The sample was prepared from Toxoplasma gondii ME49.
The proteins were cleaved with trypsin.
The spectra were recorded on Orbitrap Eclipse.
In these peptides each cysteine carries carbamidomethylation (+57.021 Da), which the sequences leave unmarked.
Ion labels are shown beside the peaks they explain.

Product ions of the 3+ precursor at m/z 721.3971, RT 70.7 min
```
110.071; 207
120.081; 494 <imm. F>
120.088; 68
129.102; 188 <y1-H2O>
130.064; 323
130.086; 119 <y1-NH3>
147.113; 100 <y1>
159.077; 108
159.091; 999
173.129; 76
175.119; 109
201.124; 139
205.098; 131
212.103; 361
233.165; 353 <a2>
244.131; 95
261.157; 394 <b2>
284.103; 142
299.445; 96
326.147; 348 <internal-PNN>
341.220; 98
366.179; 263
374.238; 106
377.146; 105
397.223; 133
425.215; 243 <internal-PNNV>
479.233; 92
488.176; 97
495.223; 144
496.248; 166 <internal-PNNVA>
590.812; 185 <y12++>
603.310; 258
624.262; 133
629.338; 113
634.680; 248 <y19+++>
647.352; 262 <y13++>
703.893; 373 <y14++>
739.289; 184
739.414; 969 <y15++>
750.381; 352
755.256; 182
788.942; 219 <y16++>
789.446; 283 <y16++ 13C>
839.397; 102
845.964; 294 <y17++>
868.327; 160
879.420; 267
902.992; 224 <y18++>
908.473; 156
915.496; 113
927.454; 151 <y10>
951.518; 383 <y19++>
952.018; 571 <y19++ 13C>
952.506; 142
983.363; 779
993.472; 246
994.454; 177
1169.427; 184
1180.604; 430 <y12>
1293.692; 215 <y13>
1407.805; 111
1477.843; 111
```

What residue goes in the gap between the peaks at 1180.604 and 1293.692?
The difference is 113.088, which corresponds to leucine or isoleucine (L/I), residue mass 113.084.

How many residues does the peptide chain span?
21 residues in total.

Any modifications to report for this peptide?
No, none.

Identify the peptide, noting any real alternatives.
FLPNNVAILPRPPGSGQGAEK
ID confidence: very high